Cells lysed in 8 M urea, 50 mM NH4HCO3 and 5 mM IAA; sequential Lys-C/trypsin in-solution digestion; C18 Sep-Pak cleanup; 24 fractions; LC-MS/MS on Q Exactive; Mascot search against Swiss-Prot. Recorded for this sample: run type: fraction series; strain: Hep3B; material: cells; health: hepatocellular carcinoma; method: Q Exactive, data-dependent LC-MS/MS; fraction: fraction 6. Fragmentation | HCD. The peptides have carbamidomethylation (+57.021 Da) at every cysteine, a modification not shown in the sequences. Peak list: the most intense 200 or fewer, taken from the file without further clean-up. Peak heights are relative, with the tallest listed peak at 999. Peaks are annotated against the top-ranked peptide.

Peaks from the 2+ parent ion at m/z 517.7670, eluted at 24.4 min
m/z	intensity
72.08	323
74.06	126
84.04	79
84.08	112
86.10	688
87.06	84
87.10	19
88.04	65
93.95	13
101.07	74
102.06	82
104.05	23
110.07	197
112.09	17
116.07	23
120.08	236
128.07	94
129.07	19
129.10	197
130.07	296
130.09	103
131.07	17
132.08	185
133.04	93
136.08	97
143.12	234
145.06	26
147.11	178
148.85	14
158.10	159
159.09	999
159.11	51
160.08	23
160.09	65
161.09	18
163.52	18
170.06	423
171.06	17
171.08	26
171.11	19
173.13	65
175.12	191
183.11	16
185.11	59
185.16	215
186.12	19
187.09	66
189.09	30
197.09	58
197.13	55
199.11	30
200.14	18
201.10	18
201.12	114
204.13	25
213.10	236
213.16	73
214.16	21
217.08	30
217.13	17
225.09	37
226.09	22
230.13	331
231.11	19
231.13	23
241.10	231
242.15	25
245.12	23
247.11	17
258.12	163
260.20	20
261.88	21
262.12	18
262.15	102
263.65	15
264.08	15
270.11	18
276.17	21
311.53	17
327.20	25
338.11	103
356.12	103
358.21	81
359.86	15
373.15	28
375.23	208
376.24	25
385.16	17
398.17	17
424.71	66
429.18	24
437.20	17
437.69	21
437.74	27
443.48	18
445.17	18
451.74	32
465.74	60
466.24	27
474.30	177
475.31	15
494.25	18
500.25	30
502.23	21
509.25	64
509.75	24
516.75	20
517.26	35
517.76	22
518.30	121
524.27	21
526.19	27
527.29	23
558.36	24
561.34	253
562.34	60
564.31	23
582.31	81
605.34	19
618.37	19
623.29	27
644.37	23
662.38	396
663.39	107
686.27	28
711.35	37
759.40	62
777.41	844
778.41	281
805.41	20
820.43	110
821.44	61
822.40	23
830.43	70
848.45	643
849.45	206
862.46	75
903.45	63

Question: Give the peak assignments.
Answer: 175.12 = y1 +R | 262.15 = y2 +S | 375.23 = y3 +L | 474.30 = y4 +V | 561.34 = y5 +S | 662.38 = y6 +T | 777.41 = y7 +D | 848.45 = y8 +A | 258.12 = b2 +WA | 373.15 = b3 +D | 245.12 = y2-NH3 | 358.21 = y3-NH3 | 644.37 = y6-H2O | 759.40 = y7-H2O | 830.43 = y8-H2O | 230.13 = a2 | 509.25 = precursor-NH3²⁺ | 517.76 = precursor²⁺ | 161.09 = int TS-CO | 171.08 = int TS-H2O | 173.13 = int LS-CO | 183.11 = int LS-H2O | 185.16 = int VL-CO | 189.09 = int TS | 201.12 = int LS | 213.16 = int VL | 217.08 = int DT | 72.08 = V immonium | 74.06 = T immonium | 86.10 = L/I immonium | 88.04 = D immonium | 112.09 = R-NH3 immonium | 159.09 = W immonium | 87.10 = L/I immonium+i | 160.09 = W immonium+i | 231.13 = a2+i | 376.24 = y3+i | 475.31 = y4+i | 509.75 = precursor-NH3²⁺+i | 562.34 = y5+i | 663.39 = y6+i | 778.41 = y7+i | 849.45 = y8+i

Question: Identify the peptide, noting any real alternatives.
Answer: WADTSVLSR (confident)

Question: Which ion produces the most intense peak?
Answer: At m/z 159.09 the ion is W immonium, which denotes the immonium ion of tryptophan.

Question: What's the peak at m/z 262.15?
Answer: The ion y2 gives the peak at m/z 262.15; it corresponds to the last 2 residues (SR), charge 1+.

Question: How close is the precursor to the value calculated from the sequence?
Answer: +0.2 ppm, based on a calculated m/z of 517.7669.